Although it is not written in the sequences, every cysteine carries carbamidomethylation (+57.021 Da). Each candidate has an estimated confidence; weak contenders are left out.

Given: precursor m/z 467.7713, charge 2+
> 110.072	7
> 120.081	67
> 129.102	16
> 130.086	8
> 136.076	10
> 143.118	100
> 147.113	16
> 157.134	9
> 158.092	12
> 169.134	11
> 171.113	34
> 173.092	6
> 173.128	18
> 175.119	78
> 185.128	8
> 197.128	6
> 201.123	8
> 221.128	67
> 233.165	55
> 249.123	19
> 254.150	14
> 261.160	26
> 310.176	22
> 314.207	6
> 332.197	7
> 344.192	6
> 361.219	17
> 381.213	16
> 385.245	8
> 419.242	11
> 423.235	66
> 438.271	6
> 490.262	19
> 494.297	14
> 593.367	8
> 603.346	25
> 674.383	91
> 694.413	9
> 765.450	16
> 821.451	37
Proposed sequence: IFAIESVR 99%
Modified residues: none | Elemental formula: C43H71N11O12 | Precursor error: -0.3 ppm | Share of listed intensity explained: 47% | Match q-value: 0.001
Fragment assignments:
674.383	y_6
175.119	y_1
120.081	imm F
233.165	a_2
821.451	y_7
261.160	b_2
603.346	y_5
490.262	y_4
361.219	y_3
158.092	y_1-NH3
157.134	int. AI-CO
185.128	int. AI
332.197	b_3
344.192	y_3-NH3

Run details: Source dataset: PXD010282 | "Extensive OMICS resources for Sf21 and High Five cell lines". The study's record names Spodoptera frugiperda and Trichoplusia ni. Experimental condition: strain: Sf21; material: cells; extract: tryptic peptides, high pH reversed-phase prefractionated; method: MaxQuant Andromeda peak list, HCD FTMS. Protein digestion was performed with trypsin. These are deconvoluted peaks, so an ion of higher charge, the precursor included, can appear at its 1+ m/z.